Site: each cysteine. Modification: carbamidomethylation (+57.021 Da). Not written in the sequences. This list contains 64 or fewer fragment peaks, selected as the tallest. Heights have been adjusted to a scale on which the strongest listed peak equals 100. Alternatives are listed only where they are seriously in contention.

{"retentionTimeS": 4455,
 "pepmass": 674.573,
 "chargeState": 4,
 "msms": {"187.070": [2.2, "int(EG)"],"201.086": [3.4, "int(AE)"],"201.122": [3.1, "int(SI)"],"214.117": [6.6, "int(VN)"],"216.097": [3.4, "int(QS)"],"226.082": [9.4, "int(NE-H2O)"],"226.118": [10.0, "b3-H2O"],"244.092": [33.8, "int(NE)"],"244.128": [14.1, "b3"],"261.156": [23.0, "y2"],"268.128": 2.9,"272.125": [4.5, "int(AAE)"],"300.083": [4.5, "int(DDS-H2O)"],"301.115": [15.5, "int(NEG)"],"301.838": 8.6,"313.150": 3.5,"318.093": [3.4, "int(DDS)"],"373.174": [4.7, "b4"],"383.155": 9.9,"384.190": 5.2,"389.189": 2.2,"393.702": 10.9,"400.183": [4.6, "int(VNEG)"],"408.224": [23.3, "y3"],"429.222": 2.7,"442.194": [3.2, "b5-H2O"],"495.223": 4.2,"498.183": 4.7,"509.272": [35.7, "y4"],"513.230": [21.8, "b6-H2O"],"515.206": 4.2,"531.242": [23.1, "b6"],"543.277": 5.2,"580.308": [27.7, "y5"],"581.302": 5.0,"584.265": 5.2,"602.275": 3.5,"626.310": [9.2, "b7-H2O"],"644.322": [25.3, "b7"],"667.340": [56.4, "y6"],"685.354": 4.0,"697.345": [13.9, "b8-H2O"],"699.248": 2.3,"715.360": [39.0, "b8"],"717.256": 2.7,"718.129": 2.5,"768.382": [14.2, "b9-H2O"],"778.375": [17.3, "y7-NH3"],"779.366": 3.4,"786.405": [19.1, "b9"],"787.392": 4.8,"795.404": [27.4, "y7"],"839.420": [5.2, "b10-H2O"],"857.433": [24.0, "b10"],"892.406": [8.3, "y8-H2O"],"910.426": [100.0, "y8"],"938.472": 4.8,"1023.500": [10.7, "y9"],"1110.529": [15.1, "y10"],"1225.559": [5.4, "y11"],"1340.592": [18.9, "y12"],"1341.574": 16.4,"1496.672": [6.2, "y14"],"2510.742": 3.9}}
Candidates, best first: {"TAAESAIAAAVNEGVDDSIDQSATFNK": 0.99}
PTMs: none | Chemical formula: C112H179N31O46 | Matched intensity: 85% | Bonds covered: 19 of 26 | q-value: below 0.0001 | Protein match: Uncharacterized protein (SMACR_01291, A0A8S8ZZR1) | Neutral mass: 2694.263 Da | Stretches of unproven order: T1-A3, S5-A6, V11-E13, G14-V15, N26-K27

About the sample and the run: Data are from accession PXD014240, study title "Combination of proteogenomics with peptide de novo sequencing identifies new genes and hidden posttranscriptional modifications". Origin (species): Sordaria macrospora. The sample: strain: R19027 (wild type); genotype: wild type; genome: PRJNA391581; material: mycelium; time: 7 days; medium: BMM liquid medium; method: trypsin digestion, pH 8. The protease here was trypsin.